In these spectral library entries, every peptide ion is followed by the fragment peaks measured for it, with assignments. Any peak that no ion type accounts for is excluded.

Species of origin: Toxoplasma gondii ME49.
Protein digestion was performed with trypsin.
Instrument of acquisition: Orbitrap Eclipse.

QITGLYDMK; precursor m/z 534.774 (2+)
827.40(100) <y7>
773.38(52) <b7-H2O>
726.35(62) <y6>
669.33(23) <y5>
556.24(51) <y4>
525.77(39) <precursor-H2O++>
495.29(10) <b5-H2O>
393.18(27) <y3>
383.19(15) <b4-NH3>
326.17(16) <b3-NH3>
279.10(9) <int YD>
278.15(76) <y2>
272.16(11) <int ITG>
224.14(18) <b2-H2O>
214.15(58) <a2>
147.11(36) <y1>
136.08(12) <immonium Y>
130.09(14) <y1-NH3>
129.10(30) <y1-H2O>
104.05(11) <immonium M>
101.07(12) <a1>
86.10(38) <immonium L/I>
84.08(16) <immonium K-NH3>
84.04(15) <immonium Q-NH3>
Confidence in the match: almost certain

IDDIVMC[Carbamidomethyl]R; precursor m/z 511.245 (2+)
908.40(68) <y7>
793.37(58) <y6>
565.26(64) <y4>
466.19(23) <y3>
449.16(10) <y3-NH3>
344.15(40) <b3>
335.15(9) <y2>
318.12(14) <y2-NH3>
229.12(18) <b2>
201.12(23) <a2>
175.12(18) <y1>
86.10(100) <immonium L/I>
Confidence in the match: almost certain

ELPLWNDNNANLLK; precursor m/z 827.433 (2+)
1411.73(28) <y12>
1314.69(27) <y11>
1201.60(100) <y10>
1184.57(10) <y10-NH3>
1015.52(73) <y9>
998.50(11) <y9-NH3>
901.48(26) <y8>
786.45(19) <y7>
706.37(49) <y12++>
697.86(10) <y12-NH3++>
672.40(7) <y6>
601.30(11) <y10++>
592.79(12) <y10-NH3++>
558.36(10) <y5>
511.27(8) <int PLWN>
487.32(9) <y4>
397.22(9) <int PLW>
373.28(7) <y3>
340.19(6) <b3>
322.18(12) <b3-H2O>
260.20(16) <y2>
243.13(15) <b2>
215.14(31) <a2>
211.14(33) <int LP>
183.15(51) <int LP-CO>
159.09(24) <immonium W>
147.11(15) <y1>
130.09(6) <y1-NH3>
129.10(8) <y1-H2O>
Confidence in the match: almost certain

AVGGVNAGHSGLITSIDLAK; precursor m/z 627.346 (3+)
1311.73(7) <y13>
1254.72(8) <y12>
1117.65(22) <y11>
1030.61(16) <y10>
860.52(9) <y8>
855.46(100) <y18++>
850.42(11) <b10>
846.47(11) <y18-H2O++>
826.96(7) <y17++>
748.91(17) <y15++>
747.43(23) <y7>
691.88(10) <y14++>
661.34(10) <b15++>
656.37(7) <y13++>
646.38(12) <y6>
446.26(13) <y4>
331.23(9) <y3>
218.15(17) <y2>
201.12(7) <y2-NH3>
185.13(6) <int LA>
171.11(27) <b2>
147.11(7) <y1>
143.12(77) <a2>
129.10(20) <y1-H2O>
110.07(8) <immonium H>
Confidence in the match: almost certain

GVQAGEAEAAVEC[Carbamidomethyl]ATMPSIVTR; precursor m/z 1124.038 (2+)
1705.83(16) <y16>
1634.80(18) <y15>
1617.78(15) <y15-NH3>
1505.75(32) <y14>
1434.71(36) <y13>
1364.68(61) <y12 iso1>
1363.67(45) <y12>
1265.61(83) <y11 iso1>
1264.60(68) <y11>
1246.60(10) <y11-H2O>
1135.56(46) <y10>
975.53(26) <y9>
904.50(21) <y8>
803.44(18) <y7>
672.41(100) <y6>
655.38(10) <y6-NH3>
396.19(9) <b5-NH3>
375.24(14) <y3>
356.19(9) <b4>
329.15(10) <int AGEA>
285.16(31) <b3>
276.17(14) <y2>
272.13(10) <int AEA>
258.11(21) <int AGE>
200.10(12) <int QA>
187.07(15) <int GE>
175.12(16) <y1>
157.10(13) <b2>
129.10(10) <a2>
Confidence in the match: almost certain